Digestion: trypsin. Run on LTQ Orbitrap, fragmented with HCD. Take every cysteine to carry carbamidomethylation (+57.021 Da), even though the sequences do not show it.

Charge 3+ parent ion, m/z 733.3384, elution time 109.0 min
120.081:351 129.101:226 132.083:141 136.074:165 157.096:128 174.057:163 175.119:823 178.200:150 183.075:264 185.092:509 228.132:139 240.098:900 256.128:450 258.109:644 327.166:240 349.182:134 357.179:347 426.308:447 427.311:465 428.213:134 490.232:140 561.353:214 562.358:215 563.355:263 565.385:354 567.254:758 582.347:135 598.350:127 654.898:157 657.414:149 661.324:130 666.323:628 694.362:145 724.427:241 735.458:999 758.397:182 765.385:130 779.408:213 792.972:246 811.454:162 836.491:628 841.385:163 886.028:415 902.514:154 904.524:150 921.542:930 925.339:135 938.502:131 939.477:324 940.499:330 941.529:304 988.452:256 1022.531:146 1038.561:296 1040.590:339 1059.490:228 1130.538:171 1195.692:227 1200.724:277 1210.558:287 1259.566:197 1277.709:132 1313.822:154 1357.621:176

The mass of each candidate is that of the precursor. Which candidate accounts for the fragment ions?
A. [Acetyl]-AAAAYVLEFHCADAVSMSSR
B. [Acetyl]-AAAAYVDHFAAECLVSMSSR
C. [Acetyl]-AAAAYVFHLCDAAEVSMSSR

[Acetyl]-AAAAYVDHFAAECLVSMSSR, option B.

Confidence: confident
Ion assignments: y_1 = 175.119 | y_5 = 567.254 | y_6 = 666.323 | b_2 = 185.092 | b_3 = 256.128 | imm. F = 120.081 | y_11 = 1210.558 | b_9 = 988.452 | b_4 = 327.166 | b_10 = 1059.490 | y_7 = 779.408 | b_12 = 1259.566 | y_12 = 1357.621 | b_11 = 1130.538 | imm. Y = 136.074 | b_8 = 841.385 | b_5 = 490.232 | a_3 = 228.132 | y_3 = 349.182 | a_2 = 157.096